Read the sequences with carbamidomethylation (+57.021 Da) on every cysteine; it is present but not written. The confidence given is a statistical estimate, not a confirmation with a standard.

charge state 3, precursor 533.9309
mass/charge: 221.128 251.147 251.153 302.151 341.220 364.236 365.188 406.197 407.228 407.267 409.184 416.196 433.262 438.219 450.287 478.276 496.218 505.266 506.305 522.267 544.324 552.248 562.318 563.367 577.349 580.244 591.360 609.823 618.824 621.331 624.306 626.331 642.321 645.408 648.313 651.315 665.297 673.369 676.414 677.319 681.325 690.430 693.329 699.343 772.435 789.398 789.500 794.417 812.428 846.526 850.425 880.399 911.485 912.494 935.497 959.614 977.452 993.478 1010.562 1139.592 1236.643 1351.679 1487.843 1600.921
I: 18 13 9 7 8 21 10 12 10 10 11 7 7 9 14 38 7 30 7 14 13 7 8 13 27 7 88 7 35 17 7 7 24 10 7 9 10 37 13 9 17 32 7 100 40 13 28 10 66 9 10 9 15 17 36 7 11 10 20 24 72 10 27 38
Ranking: {"TFDPGFYVEHFIK": 0.99}
Formula: C79H106N16O20; Bonds covered: 8 of 12; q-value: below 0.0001; Measured neutral mass: 1598.771 Da; Residues whose order the peaks leave open: T1-F2, G5-F6, F11-K13
Labelled peaks:
| m/z | ion |
|---|---|
| 221.128 | a2 |
| 302.151 | int PGF |
| 407.267 | y3 |
| 544.324 | y4 |
| 609.823 | y10-H2O^2+ |
| 618.824 | y10^2+ |
| 665.297 | b6 |
| 673.369 | y5 |
| 693.329 | int PGFYVE |
| 772.435 | y6 |
| 935.497 | y7 |
| 1139.592 | y9 |
| 1236.643 | y10 |
| 1351.679 | y11 |

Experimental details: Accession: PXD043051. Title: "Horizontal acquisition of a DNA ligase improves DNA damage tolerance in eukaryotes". The sample under study is from Adineta vaga. Proteolytic enzyme: trypsin. Acquisition was done on timsTOF Pro.